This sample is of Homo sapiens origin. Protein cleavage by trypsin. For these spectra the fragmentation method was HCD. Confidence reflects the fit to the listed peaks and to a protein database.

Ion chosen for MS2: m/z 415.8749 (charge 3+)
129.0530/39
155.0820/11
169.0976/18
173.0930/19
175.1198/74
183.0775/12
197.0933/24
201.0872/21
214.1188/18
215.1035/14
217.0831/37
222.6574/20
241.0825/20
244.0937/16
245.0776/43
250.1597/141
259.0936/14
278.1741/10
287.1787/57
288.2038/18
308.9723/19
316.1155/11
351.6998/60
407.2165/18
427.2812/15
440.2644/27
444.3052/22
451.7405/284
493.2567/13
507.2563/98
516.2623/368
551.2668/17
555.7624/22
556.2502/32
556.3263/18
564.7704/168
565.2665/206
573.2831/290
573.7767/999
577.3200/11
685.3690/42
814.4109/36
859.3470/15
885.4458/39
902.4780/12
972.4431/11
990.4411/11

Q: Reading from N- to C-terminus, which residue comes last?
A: R = arginine.

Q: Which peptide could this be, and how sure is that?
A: VN(deam)EAEEERLR (99%)

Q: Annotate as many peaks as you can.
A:
173.0930 internal-EA-CO
175.1198 y1
183.0775 internal-EA-H2O
197.0933 b2-H2O
201.0872 internal-EA
215.1035 b2
217.0831 internal-N(deam)E-CO
222.6574 y3^2
241.0825 internal-EE-H2O
245.0776 internal-N(deam)E
259.0936 internal-EE
278.1741 y4-H2O^2
287.1787 y4^2
288.2038 y2
316.1155 internal-N(deam)EA
351.6998 y5^2
407.2165 y6-H2O^2
427.2812 y3-NH3
444.3052 y3
451.7405 y7^2
507.2563 y8-H2O^2
516.2623 y8^2
556.3263 y4-NH3
564.7704 y9-H2O^2
565.2665 y9-NH3^2
573.7767 y9^2
685.3690 y5-NH3
814.4109 y6-NH3
885.4458 y7-NH3
902.4780 y7

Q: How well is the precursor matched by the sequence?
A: Theoretical m/z = 415.8738, thus error = +2.5 ppm.

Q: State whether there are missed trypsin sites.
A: Missed after R8; count 1.

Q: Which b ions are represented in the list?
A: b2.

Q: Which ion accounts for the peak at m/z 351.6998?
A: At m/z 351.6998: y5^2, corresponding to the last 5 residues (EERLR), charge 2+.